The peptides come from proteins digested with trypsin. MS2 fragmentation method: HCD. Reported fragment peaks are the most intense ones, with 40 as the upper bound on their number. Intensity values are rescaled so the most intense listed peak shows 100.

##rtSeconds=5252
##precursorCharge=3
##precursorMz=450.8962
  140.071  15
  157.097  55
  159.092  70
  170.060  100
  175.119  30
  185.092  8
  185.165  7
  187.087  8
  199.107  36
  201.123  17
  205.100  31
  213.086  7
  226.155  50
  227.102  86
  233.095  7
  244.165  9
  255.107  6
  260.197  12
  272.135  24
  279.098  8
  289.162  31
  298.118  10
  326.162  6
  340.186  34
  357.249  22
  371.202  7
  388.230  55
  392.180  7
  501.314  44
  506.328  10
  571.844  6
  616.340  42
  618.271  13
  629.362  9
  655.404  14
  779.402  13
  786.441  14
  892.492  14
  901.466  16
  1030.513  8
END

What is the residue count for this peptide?
Residues: 11.

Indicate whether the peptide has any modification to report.
No modification to report.

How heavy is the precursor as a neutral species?
1349.667 Da, from (m/z − 1.00728) × 3.

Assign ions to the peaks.
| m/z | ion |
|---|---|
| 175.119 | y1 |
| 205.100 | a2 |
| 233.095 | b2 |
| 272.135 | y2-NH3 |
| 289.162 | y2 |
| 340.186 | int PEL |
| 371.202 | y3-NH3 |
| 388.230 | y3 |
| 392.180 | int LYD |
| 501.314 | y4 |
| 616.340 | y5 |
| 779.402 | y6 |
| 892.492 | y7 |

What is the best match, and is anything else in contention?
TMPELYDLVNR
Reliability: almost certain, 99%

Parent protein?
Alpha-L-fucosidase (FUCA1, F6SS69), residues 221 to 231; the same sequence is also encoded elsewhere (other genes: 1).

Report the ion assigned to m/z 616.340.
The peak at m/z 616.340 is assigned to y5, which represents the last 5 residues (DLVNR), charge 1+.